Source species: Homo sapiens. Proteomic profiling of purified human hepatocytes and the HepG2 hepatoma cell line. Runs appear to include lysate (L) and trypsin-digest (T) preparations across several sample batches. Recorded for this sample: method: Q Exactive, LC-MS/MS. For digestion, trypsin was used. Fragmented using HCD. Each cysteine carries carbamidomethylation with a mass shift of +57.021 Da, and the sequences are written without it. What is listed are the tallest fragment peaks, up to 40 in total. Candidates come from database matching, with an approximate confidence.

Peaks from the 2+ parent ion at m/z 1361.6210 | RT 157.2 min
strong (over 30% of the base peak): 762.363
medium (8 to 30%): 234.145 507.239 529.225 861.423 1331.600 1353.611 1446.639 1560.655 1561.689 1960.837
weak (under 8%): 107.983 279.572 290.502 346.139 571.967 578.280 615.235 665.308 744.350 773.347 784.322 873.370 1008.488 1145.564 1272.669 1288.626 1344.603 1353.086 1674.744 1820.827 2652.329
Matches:
1) VMDEANLEFLNN[Deamidated]GEHFVPSAGTDSK (confident, 99%)
Formula: C117H176N30O43S | Calculated monoisotopic mass: 2721.2228 Da | Bond coverage: 13 of 24 | Protein: Solute carrier organic anion transporter family member 1B3 (SLCO1B3, Q9NPD5) | Protein positions: 665-689 | Residues the ladder does not order: V1-D3, E4-L7, F9-N11, G13-E14, G21-D23, S24-K25
Peak annotations:
234.15: y2
346.14: b3
507.24: y5
529.23: int. PSAGTD
578.28: y6
665.31: y7
744.35: y8-H2O
762.36: y8
773.35: b7
861.42: y9
1008.49: y10
1145.56: y11
1331.60: y13
1353.09: p-NH3²⁺
1446.64: y14
1560.66: b14-NH3
1820.83: y17
1960.84: b17